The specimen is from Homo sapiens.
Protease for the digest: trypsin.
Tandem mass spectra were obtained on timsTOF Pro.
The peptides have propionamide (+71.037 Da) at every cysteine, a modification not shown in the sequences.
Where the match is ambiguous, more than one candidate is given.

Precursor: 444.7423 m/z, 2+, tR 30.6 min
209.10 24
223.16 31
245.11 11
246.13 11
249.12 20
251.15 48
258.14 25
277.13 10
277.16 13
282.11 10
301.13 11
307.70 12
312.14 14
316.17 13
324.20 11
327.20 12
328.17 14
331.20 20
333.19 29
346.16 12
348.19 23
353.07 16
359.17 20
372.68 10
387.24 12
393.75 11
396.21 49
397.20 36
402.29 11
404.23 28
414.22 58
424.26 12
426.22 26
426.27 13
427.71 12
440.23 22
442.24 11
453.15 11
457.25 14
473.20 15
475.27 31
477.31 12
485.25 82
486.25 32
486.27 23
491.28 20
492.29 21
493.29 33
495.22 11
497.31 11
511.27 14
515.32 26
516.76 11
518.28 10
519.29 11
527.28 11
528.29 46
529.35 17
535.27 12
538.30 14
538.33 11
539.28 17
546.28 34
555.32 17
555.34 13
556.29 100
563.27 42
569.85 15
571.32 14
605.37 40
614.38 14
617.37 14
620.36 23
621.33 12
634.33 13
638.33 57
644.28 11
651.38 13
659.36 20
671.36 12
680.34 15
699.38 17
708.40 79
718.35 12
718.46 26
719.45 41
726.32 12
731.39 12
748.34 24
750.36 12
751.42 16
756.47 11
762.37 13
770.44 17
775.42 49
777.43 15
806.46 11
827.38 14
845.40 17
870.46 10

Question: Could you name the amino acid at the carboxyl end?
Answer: Lysine (K)

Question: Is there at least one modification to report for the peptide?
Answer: None.

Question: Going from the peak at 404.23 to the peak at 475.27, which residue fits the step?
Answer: Gap: 71.04 | Match: alanine (A) | Residue mass: 71.04

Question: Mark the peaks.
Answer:
556.29 b5
485.25 b4
414.22 b3
638.33 y5
396.21 b3-H2O
251.15 b2
528.29 a5
475.27 y4
333.19 y2
404.23 y3
348.19 internal LYA
751.42 y6
316.17 y2-NH3

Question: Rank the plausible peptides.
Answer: {"HLYAAWK": 0.95}

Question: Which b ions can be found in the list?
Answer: b2, b3, b4 and b5.

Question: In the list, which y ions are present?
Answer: y2, y3, y4, y5 and y6.